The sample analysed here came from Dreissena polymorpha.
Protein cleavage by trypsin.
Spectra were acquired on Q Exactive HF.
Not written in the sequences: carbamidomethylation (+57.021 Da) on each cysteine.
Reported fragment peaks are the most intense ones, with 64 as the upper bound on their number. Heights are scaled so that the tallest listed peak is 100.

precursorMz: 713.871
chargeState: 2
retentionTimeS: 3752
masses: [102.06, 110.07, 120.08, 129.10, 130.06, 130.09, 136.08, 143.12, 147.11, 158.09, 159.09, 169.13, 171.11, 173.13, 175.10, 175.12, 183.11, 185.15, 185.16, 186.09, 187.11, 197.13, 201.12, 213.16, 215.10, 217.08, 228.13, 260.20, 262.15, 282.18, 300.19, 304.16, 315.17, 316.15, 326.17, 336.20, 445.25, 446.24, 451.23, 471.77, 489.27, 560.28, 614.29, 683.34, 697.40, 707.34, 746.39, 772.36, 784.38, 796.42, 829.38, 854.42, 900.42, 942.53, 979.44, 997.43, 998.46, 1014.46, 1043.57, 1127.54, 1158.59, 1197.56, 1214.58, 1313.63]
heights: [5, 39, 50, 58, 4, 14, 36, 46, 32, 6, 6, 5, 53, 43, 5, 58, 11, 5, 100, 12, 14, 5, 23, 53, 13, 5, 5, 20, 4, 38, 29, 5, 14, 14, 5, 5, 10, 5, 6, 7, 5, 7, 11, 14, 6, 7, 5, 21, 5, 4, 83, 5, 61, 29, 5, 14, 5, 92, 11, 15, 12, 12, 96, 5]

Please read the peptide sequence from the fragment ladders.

Precursor at m/z 713.871 and 2+, hence neutral mass 1425.727 Da.

Take water plus a proton (19.018) as the start and read the y series from the C-terminus:
y1 175.12: +156.10 = R
y2 304.16: +129.04 = E
y3 451.23: +147.07 = F
y4 614.29: +163.06 = Y
y6 772.36: +158.07 = possibly A + S, or G + T
y7 829.38: +57.02 = G
y8 900.42: +71.04 = A
y9 1014.46: +114.04 = N
y10 1127.54: +113.08 = L/I
y11 1214.58: +87.04 = S
y12 1313.63: +99.05 = V
From the last y ion to the whole peptide (MH+): 113.10 = L/I

b series | from N-terminus | start H+ (1.007):
b2 213.16: +212.15 = possibly L/I + V
b3 300.19: +87.03 = S

Sequence with mass gaps: LVSLNAG(158.07 Da)YFER. I and L are not distinguished.

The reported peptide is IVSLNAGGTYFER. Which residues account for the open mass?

158.07 Da is GT, whose residues add up to 158.069.
Its calculated mass is 1425.725 Da, and the precursor gives 1425.727.

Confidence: 99%
Annotation: 102.06 (imm(E)) | 120.08 (imm(F)) | 136.08 (imm(Y)) | 158.09 (y1-NH3) | 173.13 (int. SL-CO) | 175.12 (y1) | 183.11 (int. SL-H2O) | 185.16 (a2) | 186.09 (int. NA) | 187.11 (int. VS) | 201.12 (int. SL) | 213.16 (b2) | 228.13 (int. LN) | 282.18 (b3-H2O) | 300.19 (b3) | 304.16 (y2) | 315.17 (int. SLN) | 451.23 (y3) | 614.29 (y4) | 772.36 (y6) | 796.42 (b9-NH3) | 829.38 (y7) | 900.42 (y8) | 997.43 (y9-NH3) | 1014.46 (y9) | 1127.54 (y10) | 1197.56 (y11-NH3) | 1214.58 (y11) | 1313.63 (y12)